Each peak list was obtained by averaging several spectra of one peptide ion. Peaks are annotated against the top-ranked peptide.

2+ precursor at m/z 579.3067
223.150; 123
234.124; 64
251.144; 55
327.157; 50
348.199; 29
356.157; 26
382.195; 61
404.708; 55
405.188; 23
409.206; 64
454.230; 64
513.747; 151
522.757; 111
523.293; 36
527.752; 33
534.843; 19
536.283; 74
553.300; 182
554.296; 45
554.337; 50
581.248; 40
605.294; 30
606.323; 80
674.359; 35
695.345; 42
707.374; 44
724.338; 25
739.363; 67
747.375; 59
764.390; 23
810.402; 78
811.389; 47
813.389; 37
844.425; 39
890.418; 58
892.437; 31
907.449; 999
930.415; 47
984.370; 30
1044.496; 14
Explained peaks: a2 (223.150) | b2 (251.144) | b3 (348.199) | y9++ (454.230) | y10-H2O++ (513.747) | y10++ (522.757) | y5-NH3 (536.283) | y5 (553.300) | y5 13C (554.296) | b6 (605.294) | y7 (739.363) | y8 (810.402) | y9-NH3 (890.418) | y9 (907.449) | y10 (1044.496)
Leading candidate: LHPAGEPPSPR
Confidence in the match: 99%
Could also be: none
Modified residues: none | Chemical formula: C51H80N16O15 | Calculated mass: 1156.5989 Da | Cleavages seen: 5 of 10

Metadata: The sample originates from Zea mays. Acquired with CID fragmentation.